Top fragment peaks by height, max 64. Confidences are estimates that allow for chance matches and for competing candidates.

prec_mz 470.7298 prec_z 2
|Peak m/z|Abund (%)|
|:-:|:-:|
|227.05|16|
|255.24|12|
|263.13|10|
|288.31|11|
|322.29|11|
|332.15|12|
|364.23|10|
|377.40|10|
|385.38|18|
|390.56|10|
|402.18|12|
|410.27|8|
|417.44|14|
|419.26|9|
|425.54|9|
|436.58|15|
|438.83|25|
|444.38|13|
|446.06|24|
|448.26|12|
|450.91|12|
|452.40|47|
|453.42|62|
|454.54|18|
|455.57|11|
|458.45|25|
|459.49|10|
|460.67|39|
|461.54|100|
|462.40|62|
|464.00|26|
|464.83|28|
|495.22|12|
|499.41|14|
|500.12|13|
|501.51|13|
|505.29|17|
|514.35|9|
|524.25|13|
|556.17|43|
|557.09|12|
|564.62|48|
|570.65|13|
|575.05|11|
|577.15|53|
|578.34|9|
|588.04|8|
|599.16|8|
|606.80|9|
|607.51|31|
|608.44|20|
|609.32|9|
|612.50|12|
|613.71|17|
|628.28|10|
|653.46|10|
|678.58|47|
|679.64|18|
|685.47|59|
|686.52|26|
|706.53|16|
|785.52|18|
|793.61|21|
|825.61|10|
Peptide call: FDNFEIR
Certainty: high
Modifications: none | Calculated mass: 939.4450 Da | Intensity explained: 23% | Bonds covered: 5 of 6 | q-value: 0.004 | Observed mass: 939.445 Da
Fragment assignments: 263.13 b2, 288.31 y2, 377.40 b3, 417.44 y3, 461.54 precursor-H2O²⁺, 524.25 b4, 564.62 y4, 653.46 b5, 678.58 y5, 679.64 y5 iso1, 793.61 y6

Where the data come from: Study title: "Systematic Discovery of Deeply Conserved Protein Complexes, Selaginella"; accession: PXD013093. In terms of species, the sample is from Selaginella moellendorffii. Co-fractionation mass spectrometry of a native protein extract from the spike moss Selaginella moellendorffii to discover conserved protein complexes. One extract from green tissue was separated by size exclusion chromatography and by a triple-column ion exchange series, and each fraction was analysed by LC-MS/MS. Sample conditions: run type: fraction series; material: green tissue; extract: native protein extract, size exclusion chromatography; fraction: SEC fraction 03. Cleaved with trypsin. Measurements were performed with Orbitrap Fusion Lumos as the instrument. Fragment m/z values are accurate only to about 0.5.